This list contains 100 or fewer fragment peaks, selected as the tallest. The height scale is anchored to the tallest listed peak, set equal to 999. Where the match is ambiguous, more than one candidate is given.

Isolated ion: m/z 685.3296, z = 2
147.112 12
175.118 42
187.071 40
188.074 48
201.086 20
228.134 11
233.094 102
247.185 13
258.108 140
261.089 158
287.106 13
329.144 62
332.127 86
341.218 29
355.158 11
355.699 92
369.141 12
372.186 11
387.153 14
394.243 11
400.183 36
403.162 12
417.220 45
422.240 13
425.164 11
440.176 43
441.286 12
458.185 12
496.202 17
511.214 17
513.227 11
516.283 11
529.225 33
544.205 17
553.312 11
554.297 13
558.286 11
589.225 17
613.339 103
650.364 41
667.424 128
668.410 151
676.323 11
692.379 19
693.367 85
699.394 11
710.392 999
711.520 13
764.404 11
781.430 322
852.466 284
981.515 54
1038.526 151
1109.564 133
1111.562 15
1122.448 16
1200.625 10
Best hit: MEAGEAAPPVGAGGR
Assignment confidence: 0.99
Modifications: none
Precursor error: -0.7 ppm
Explained intensity: 78%
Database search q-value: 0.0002
Protein match: Potassium channel tetramerization domain containing 17 (Kctd17, A0A8I6AKZ1)
Taxon: Rattus norvegicus
Matched peaks: 175.118 is y1; 187.071 is internal-GE; 201.086 is internal-EA; 228.134 is internal-VGA; 233.094 is a2; 258.108 is internal-EAG; 261.089 is b2; 329.144 is internal-AGEA; 332.127 is b3; 355.699 is y8^2+; 417.220 is y5; 422.240 is internal-PPVGA; 516.283 is y6; 589.225 is b6; 613.339 is y7; 676.323 is precursor-H2O^2+; 693.367 is y8-NH3; 710.392 is y8; 764.404 is y9-NH3; 781.430 is y9; 852.466 is y10; 981.515 is y11; 1038.526 is y12; 1109.564 is y13

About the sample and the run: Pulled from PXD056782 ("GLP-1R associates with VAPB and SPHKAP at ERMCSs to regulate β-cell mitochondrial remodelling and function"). Taxon: Rattus norvegicus. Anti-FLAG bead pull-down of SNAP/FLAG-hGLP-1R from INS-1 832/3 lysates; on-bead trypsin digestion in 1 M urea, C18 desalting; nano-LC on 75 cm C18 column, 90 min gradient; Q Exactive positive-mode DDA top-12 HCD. The sample: material: beta cell line (insulinoma cells); extract: anti-FLAG co-immunoprecipitate, on-bead tryptic digest. Protein cleavage by trypsin. Instrument: Q Exactive (fragmentation by HCD).